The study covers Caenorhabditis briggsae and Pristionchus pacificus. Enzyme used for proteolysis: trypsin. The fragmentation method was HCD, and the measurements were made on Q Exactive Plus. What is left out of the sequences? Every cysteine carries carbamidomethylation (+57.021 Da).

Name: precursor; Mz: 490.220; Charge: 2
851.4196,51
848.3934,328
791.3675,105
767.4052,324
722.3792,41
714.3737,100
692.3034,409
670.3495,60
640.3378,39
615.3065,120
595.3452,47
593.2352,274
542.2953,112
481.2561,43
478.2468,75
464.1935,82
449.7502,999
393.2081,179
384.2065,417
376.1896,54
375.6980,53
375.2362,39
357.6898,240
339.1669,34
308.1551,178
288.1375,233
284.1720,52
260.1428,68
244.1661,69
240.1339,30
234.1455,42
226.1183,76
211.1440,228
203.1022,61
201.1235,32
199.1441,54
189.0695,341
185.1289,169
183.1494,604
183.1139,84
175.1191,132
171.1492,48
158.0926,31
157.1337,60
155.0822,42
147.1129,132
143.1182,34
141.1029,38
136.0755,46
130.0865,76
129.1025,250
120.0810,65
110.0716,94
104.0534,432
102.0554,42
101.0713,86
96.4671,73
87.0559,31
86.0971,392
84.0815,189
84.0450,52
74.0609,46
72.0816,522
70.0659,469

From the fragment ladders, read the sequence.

At charge 2+, a precursor m/z of 490.220 gives a neutral mass of 978.425 Da.

In the y series, reading runs from the C-terminus and begins at water plus a proton (19.018):
y1 175.1191: +156.1013 = R
y3 464.1935: +289.0744 = a gap that fits C(+57.02) + E (order open)
y4 593.2352: +129.0417 = E
y5 692.3034: +99.0682 = V
y6 791.3675: +99.0641 = V
y7 848.3934: +57.0259 = G
Step from the final y ion to the whole peptide (MH+): 131.04 = M

The b ions, taken from the N-terminus, build up from a proton (1.007):
b2 189.0695: +188.0622 = a gap that fits G + M, or S + T (order open)
b3 288.1375: +99.0680 = V

What the steps support is MGVVE{289.0744}R; they leave the rest open.

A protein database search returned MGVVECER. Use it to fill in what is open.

C[Carbamidomethyl]E accounts for the 289.0744 gap (calc. 289.073).
The peptide's calculated mass is 978.426 Da.

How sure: 99%
Peaks accounted for: V immonium = 72.0816; M immonium = 104.0534; y5 = 692.3034; b2 = 189.0695; y7 = 848.3934; y4 = 593.2352; b3 = 288.1375; y1 = 175.1191; y6 = 791.3675; y3 = 464.1935; a3 = 260.1428; E-18 immonium = 84.0450; E immonium = 102.0554; y1-17 = 158.0926